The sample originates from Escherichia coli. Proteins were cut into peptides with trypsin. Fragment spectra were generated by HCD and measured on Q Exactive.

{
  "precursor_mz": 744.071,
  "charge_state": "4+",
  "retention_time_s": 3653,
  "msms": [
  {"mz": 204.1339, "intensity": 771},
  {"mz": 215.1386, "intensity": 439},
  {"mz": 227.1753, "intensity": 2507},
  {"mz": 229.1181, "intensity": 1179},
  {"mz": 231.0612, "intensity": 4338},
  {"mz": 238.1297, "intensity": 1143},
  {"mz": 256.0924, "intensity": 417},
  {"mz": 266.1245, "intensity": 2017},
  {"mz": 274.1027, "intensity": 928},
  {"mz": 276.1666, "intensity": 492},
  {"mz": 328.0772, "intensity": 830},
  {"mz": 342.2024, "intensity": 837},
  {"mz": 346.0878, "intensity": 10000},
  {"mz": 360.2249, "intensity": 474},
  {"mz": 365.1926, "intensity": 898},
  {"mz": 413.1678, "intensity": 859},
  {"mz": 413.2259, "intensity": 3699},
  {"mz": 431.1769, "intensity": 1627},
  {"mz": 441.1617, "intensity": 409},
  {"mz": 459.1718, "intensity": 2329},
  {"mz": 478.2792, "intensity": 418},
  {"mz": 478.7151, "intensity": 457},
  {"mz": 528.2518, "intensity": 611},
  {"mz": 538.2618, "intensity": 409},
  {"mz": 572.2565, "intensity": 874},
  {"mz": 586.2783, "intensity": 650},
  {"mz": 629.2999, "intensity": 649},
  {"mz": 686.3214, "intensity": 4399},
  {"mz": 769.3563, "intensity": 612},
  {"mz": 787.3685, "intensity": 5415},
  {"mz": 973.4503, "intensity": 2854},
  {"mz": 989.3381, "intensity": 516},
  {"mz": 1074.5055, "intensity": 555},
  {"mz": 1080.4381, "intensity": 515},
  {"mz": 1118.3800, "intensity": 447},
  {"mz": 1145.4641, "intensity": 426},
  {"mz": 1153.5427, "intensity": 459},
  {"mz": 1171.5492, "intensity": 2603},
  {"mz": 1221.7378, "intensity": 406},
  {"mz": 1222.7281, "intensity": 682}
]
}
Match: DDDILILTADHGC[+305.0682]DPTWTGTDHTR
Match confidence: moderate
Peaks accounted for:
m/z 276.1666: y(2)
m/z 413.2259: y(3)
m/z 528.2518: y(4)
m/z 629.2999: y(5)
m/z 686.3214: y(6)
m/z 787.3685: y(7)
m/z 973.4503: y(8)
m/z 1074.5055: y(9)
m/z 1171.5492: y(10)
m/z 586.2783: y(10)++
m/z 231.0612: b(2)
m/z 346.0878: b(3)
m/z 459.1718: b(4)
m/z 572.2565: b(5)
m/z 769.3563: y(7)-H2O
m/z 478.7151: y(8)-NH3++
m/z 1153.5427: y(10)-H2O
m/z 328.0772: b(3)-H2O
m/z 441.1617: b(4)-H2O
m/z 431.1769: a(4)
m/z 215.1386: internal LT
m/z 227.1753: internal IL
m/z 229.1181: internal DI
m/z 256.0924: internal GTD-H2O
m/z 274.1027: internal GTD
m/z 342.2024: internal DIL